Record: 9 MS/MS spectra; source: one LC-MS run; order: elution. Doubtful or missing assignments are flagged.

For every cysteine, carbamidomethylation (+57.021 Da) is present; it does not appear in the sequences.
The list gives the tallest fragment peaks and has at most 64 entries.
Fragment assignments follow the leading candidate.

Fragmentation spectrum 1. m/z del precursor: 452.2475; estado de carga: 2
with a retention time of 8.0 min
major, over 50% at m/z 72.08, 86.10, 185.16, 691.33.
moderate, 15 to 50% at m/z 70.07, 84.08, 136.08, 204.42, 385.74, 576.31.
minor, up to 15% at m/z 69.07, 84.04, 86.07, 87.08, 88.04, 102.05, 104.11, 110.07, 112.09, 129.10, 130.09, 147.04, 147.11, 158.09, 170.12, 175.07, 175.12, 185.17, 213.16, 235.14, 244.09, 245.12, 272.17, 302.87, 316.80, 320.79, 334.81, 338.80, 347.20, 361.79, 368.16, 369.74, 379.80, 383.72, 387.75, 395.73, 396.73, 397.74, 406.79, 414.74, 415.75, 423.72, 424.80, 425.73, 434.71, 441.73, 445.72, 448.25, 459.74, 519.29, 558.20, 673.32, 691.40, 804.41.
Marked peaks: 175.12 [y1]; 576.31 [y5]; 691.33 [y6]; 804.41 [y7]; 213.16 [b2]; 158.09 [y1-NH3]; 245.12 [y2-NH3]; 673.32 [y6-H2O]; 185.16 [a2]; 72.08 [V immonium]; 84.04 [E-H2O immonium]; 84.08 [K-NH3 immonium]; 86.10 [L/I immonium]; 88.04 [D immonium]; 102.05 [E immonium]; 112.09 [R-NH3 immonium]
Ranking:
1. VLDEKGSR (confidence 0.60)
2. none of these (confidence 0.40)

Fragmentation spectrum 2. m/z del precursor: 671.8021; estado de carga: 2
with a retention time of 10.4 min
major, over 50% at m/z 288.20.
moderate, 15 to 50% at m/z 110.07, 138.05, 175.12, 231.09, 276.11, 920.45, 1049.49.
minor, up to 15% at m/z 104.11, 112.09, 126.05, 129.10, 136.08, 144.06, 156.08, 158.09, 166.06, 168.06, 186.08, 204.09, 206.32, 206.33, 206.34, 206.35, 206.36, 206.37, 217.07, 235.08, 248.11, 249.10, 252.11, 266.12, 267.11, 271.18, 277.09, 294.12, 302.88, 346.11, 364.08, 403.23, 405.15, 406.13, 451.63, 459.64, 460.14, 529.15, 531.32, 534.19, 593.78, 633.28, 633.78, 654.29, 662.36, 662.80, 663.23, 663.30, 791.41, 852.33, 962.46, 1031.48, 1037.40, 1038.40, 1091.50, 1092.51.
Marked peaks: 175.12 [y1]; 288.20 [y2]; 403.23 [y3]; 531.32 [y4]; 662.36 [y5]; 791.41 [y6]; 920.45 [y7]; 1049.49 [y8]; 593.78 [y9^2+]; 294.12 [b2]; 158.09 [y1-NH3]; 271.18 [y2-NH3]; 1031.48 [y8-H2O]; 276.11 [b2-H2O]; 277.09 [b2-NH3]; 405.15 [b3-H2O]; 406.13 [b3-NH3]; 534.19 [b4-H2O]; 663.23 [b5-H2O]; 1037.40 [b8-H2O]; 266.12 [a2]; 662.80 [precursor-H2O^2+]; 249.10 [HE-H2O internal]; 267.11 [HE internal]; 110.07 [H immonium]; 112.09 [R-NH3 immonium]; 663.30 [precursor-H2O^2+ 13C]; 1038.40 [b8-H2O 13C]
Ranking:
1. [Acetyl]-NHEEEMKDLR (confidence 0.50)
2. none of these (confidence 0.50)

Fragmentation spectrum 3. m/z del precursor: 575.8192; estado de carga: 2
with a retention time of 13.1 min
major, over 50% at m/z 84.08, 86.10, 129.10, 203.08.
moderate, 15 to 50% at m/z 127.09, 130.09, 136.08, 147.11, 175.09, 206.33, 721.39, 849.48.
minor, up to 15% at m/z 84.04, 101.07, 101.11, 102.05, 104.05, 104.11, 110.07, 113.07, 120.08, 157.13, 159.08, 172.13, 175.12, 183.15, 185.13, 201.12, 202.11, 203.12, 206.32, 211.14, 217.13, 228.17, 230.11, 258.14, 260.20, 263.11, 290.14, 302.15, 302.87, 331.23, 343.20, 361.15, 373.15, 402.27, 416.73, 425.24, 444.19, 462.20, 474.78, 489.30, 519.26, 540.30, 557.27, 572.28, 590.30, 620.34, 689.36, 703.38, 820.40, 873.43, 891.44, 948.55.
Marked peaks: 147.11 [y1]; 260.20 [y2]; 331.23 [y3]; 402.27 [y4]; 489.30 [y5]; 620.34 [y6]; 721.39 [y7]; 849.48 [y8]; 425.24 [y8^2+]; 948.55 [y9]; 474.78 [y9^2+]; 540.30 [y10^2+]; 203.08 [b2]; 302.15 [b3]; 820.40 [b8]; 891.44 [b9]; 129.10 [y1-H2O]; 130.09 [y1-NH3]; 703.38 [y7-H2O]; 416.73 [y8-NH3^2+]; 873.43 [b9-H2O]; 175.09 [a2]; 157.13 [AL-CO internal]; 159.08 [SA internal]; 185.13 [AL internal]; 228.17 [VK internal]; 230.11 [SAA internal]; 343.20 [SAAL internal]; 361.15 [MSAA internal]; 84.08 [K-NH3 immonium]; 86.10 [L/I immonium]; 101.11 [K immonium]; 104.05 [M immonium]
Ranking:
1. AMVKTMSAALK (confidence 0.99)

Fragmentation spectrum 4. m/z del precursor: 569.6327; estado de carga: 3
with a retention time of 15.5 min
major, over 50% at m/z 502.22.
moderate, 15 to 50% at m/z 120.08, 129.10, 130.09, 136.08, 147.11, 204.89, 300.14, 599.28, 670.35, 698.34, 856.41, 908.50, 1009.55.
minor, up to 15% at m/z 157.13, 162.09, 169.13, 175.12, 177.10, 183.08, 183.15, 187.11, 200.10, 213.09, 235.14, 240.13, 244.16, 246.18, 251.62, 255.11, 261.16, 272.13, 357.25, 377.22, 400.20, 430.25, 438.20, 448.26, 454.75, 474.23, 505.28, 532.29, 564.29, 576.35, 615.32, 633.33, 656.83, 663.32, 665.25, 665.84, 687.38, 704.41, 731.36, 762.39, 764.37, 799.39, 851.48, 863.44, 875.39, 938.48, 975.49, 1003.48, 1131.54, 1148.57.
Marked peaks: 147.11 [y1]; 246.18 [y2]; 377.22 [y3]; 448.26 [y4]; 576.35 [y5]; 704.41 [y6]; 851.48 [y7]; 908.50 [y8]; 454.75 [y8^2+]; 1009.55 [y9]; 505.28 [y9^2+]; 272.13 [b2]; 502.22 [b4]; 251.62 [b4^2+]; 599.28 [b5]; 300.14 [b5^2+]; 698.34 [b6]; 799.39 [b7]; 400.20 [b7^2+]; 856.41 [b8]; 1003.48 [b9]; 1131.54 [b10]; 665.84 [b12^2+]; 731.36 [b13^2+]; 129.10 [y1-H2O]; 130.09 [y1-NH3]; 430.25 [y4-H2O]; 687.38 [y6-NH3]; 255.11 [b2-NH3]; 656.83 [b12-H2O^2+]; 474.23 [a4]; 670.35 [a6]; 975.49 [a9]; 120.08 [F immonium]
Ranking:
1. DRTEPVTGFQKAMVK (confidence 0.99)

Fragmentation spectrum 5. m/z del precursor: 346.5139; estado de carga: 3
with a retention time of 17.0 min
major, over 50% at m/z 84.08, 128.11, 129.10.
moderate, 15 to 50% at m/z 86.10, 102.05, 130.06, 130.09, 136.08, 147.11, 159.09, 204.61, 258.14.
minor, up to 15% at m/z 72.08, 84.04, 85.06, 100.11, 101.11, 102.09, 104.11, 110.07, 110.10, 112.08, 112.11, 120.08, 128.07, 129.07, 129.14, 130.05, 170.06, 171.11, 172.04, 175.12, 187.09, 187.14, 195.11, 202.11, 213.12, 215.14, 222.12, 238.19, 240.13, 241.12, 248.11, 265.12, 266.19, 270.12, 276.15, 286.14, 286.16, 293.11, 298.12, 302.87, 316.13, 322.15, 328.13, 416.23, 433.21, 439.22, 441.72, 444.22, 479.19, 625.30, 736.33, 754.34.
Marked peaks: 147.11 [y1]; 276.15 [y2]; 439.22 [y3]; 625.30 [y4]; 754.34 [y5]; 441.72 [y6^2+]; 129.10 [y1-H2O]; 130.09 [y1-NH3]; 258.14 [y2-H2O]; 736.33 [y5-H2O]; 433.21 [y6-NH3^2+]; 266.19 [b2-H2O]; 128.11 [a1]; 265.12 [YE-CO internal]; 293.11 [YE internal]; 298.12 [EW-H2O internal]; 316.13 [EW internal]; 444.22 [KEW internal]; 479.19 [EWY internal]; 84.04 [E-H2O immonium]; 84.08 [K-NH3 immonium]; 86.10 [L/I immonium]; 101.11 [K immonium]; 102.05 [E immonium]; 136.08 [Y immonium]; 159.09 [W immonium]
Ranking:
1. [Acetyl]-IKEWYEK (confidence 0.95)

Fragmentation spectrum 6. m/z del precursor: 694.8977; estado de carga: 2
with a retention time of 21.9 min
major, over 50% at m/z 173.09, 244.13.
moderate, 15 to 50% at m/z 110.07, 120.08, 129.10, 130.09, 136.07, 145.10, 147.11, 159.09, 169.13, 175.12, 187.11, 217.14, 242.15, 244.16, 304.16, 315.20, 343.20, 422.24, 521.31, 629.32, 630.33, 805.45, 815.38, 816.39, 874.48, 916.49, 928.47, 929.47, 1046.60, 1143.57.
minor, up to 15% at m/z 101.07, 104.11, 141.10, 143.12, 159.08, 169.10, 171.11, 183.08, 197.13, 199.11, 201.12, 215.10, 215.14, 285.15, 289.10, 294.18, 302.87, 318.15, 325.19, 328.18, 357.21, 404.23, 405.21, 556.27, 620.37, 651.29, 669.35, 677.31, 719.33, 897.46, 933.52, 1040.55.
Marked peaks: 147.11 [y1]; 294.18 [y2]; 422.24 [y3]; 521.31 [y4]; 620.37 [y5]; 805.45 [y7]; 933.52 [y8]; 1046.60 [y9]; 173.09 [b2]; 244.13 [b3]; 343.20 [b4]; 129.10 [y1-H2O]; 130.09 [y1-NH3]; 404.23 [y3-H2O]; 405.21 [y3-NH3]; 916.49 [y8-NH3]; 325.19 [b4-H2O]; 145.10 [a2]; 315.20 [a4]; 242.15 [AAV internal]; 285.15 [GQV internal]; 101.07 [Q immonium]; 120.08 [F immonium]
Ranking:
1. TAAVLQGQVVQFK (confidence 0.99)

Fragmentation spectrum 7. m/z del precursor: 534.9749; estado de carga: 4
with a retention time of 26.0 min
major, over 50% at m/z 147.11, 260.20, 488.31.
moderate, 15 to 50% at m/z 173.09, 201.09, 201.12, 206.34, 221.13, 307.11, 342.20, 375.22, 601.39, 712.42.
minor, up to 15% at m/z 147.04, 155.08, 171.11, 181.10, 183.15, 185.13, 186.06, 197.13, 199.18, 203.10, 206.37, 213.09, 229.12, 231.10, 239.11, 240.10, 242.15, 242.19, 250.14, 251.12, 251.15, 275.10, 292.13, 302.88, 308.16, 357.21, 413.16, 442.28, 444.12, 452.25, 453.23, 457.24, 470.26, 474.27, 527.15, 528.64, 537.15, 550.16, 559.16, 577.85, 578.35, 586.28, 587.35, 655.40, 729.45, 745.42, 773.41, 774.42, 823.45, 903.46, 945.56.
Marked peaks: no ion series assigned
Ranking: no reliable match

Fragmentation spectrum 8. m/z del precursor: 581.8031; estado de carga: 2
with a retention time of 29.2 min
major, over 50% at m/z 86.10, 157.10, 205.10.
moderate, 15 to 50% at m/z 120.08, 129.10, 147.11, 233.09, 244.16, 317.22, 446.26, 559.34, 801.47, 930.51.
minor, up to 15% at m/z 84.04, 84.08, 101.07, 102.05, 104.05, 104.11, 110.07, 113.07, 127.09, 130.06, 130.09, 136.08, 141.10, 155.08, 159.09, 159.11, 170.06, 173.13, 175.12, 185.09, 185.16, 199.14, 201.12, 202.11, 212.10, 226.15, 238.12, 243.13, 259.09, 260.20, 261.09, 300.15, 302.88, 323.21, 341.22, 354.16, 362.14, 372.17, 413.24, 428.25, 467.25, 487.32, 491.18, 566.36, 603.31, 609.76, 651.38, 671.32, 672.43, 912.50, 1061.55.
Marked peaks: 147.11 [y1]; 260.20 [y2]; 317.22 [y3]; 446.26 [y4]; 559.34 [y5]; 672.43 [y6]; 801.47 [y7]; 930.51 [y8]; 1061.55 [y9]; 233.09 [b2]; 362.14 [b3]; 491.18 [b4]; 129.10 [y1-H2O]; 130.09 [y1-NH3]; 428.25 [y4-H2O]; 912.50 [y8-H2O]; 205.10 [a2]; 243.13 [EI internal]; 259.09 [EE internal]; 261.09 [ME internal]; 300.15 [LEG internal]; 354.16 [EEI-H2O internal]; 372.17 [EEI internal]; 413.24 [ILEG internal]; 84.04 [E-H2O immonium]; 84.08 [K-NH3 immonium]; 86.10 [L/I immonium]; 102.05 [E immonium]; 104.05 [M immonium]
Ranking:
1. TMEEILEGLK (confidence 0.99)

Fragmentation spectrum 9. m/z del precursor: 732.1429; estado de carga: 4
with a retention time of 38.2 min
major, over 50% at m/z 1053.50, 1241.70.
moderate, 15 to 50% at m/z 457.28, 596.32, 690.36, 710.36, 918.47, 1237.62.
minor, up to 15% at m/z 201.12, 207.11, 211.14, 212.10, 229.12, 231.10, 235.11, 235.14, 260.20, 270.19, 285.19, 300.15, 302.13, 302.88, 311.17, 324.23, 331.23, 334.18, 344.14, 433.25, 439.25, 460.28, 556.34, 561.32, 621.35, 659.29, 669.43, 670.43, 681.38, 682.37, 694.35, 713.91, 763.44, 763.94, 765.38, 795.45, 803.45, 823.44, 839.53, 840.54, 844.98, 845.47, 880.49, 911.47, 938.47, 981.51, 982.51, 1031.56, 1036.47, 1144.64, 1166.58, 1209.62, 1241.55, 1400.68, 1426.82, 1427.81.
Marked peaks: 260.20 [y2]; 331.23 [y3]; 460.28 [y4]; 561.32 [y5]; 690.36 [y6]; 803.45 [y7]; 918.47 [y8]; 1031.56 [y9]; 1144.64 [y10]; 1241.70 [y11]; 621.35 [y11^2+]; 1426.82 [y13]; 713.91 [y13^2+]; 763.44 [y14^2+]; 844.98 [y15^2+]; 880.49 [y16^2+]; 270.19 [b2]; 433.25 [b3]; 596.32 [b4]; 710.36 [b5]; 823.44 [b6]; 938.47 [b7]; 1053.50 [b8]; 1166.58 [b9]; 1237.62 [b10]; 1400.68 [b11]; 1036.47 [b8-NH3]; 795.45 [a6]; 1209.62 [a10]; 201.12 [LD-CO internal]; 207.11 [AY-CO internal]; 211.14 [PL internal]; 229.12 [LD internal]; 231.10 [ET internal]; 235.11 [AY internal]; 285.19 [VGK internal]; 300.15 [DIA internal]; 302.13 [TEA internal]; 324.23 [PLI internal]; 334.18 [AYV internal]; 344.14 [LDD internal]; 439.25 [PLID internal]; 681.38 [PLIDIE internal]; 763.94 [y14^2+ 13C]; 845.47 [y15^2+ 13C]; 1427.81 [y13 13C]
Ranking:
1. RLYYNLDDIAYVGKPLIDIETEALK (confidence 0.99)

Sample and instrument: The origin of the sample is Mus musculus. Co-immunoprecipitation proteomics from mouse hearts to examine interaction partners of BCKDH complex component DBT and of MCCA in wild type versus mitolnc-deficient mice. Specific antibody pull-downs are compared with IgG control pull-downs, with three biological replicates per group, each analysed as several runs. Sample details: treatment: anti-DBT antibody pull-down. Protease for the digest: trypsin. Acquisition: HCD on Q Exactive.